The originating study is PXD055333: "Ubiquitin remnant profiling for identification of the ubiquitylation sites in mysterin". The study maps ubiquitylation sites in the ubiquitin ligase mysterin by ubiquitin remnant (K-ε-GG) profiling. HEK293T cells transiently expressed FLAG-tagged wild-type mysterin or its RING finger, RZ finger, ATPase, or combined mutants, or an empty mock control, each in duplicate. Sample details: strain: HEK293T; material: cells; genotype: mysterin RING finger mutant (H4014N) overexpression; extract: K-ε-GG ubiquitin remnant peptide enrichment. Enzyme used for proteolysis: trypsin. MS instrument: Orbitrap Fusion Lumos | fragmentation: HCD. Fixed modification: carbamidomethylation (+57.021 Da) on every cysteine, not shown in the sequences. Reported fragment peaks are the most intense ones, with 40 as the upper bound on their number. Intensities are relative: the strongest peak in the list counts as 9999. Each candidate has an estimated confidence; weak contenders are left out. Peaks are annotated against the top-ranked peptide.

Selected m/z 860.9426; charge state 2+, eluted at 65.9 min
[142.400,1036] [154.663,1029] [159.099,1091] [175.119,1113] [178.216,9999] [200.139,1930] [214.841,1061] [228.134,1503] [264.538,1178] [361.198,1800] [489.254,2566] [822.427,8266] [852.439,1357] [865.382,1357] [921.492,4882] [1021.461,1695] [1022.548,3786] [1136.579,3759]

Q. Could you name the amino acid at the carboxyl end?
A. Arginine, R.

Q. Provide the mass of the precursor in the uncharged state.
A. 1719.871 Da [(m/z − 1.00728) × 2].

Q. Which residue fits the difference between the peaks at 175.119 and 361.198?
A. gap=186.079; residue=tryptophan (W); residue mass=186.079

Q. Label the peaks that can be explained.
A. 175.119 is y1+ +R, 361.198 is y2+ +W, 489.254 is y3+ +Q, 822.427 is y6+ +GYL, 921.492 is y7+ +V, 1022.548 is y8+ +T, 1136.579 is y9+ +N, 228.134 is b2+ +NL, 200.139 is a2+, 852.439 is p-NH3++

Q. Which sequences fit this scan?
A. NLDK[+114.0429]NTVGYLQWR (99%)

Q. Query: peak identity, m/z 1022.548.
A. The peak at m/z 1022.548 is y8+: the last 8 residues (TVGYLQWR), charge 1+.

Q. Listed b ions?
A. b2.

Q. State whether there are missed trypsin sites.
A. Count: 0.

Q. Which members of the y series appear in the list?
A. y1, y2, y3, y6, y7, y8 and y9.